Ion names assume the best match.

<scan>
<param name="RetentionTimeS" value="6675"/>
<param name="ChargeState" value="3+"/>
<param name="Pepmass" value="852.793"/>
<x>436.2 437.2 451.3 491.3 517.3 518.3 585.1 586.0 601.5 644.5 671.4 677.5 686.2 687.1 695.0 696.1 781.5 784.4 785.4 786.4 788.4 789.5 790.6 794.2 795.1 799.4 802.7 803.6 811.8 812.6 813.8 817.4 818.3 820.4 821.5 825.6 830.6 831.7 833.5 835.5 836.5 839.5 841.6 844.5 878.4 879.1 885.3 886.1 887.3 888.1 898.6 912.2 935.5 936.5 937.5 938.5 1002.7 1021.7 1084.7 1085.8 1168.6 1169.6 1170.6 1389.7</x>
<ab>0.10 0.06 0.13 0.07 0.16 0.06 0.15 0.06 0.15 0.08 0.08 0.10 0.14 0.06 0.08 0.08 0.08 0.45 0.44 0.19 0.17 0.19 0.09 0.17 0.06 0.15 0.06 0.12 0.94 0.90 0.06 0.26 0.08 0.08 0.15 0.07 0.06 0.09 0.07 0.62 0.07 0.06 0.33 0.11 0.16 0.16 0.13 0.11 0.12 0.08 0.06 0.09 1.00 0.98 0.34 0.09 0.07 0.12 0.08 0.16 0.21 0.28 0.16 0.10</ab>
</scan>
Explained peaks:
- b2, 491.3
- y4, 517.3
- y4 isotope, 518.3
- y11++, 585.1
- b11++, 695.0
- y7, 784.4
- b5, 788.4
- y16++, 811.8
- b14-H2O++, 821.5
- b14++, 830.6
- y17++, 885.3
- b15++, 887.3
- b6 or b16++, 935.5
- y11, 1168.6
Rank 1: (+304.21)-ADPSLFPPASTPSSLPGLEVNR (0.90)
Chemical formula: C108[13C]7H183N27[15N]2O36 | From protein: Protein transport protein sec16 (Sec16a, A0A8I5ZTA3) | Residues the ladder does not order: A1-D2, P3-L5, P7-T11, P12-S14, P16-L18, E19-R22

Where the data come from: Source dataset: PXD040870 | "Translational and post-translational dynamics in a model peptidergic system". Taxonomy: Rattus norvegicus. Sample conditions: strain: Sprague Dawley; material: supraoptic nucleus (neuronal cell bodies); group: treatments mixed within TMT plex: control and 48 h water deprivation; fraction: 12. The peptides result from digestion with trypsin. Note that the data were acquired on Orbitrap Fusion Lumos with CID fragmentation. Fragments were measured at unit resolution, so match them within 0.5 m/z.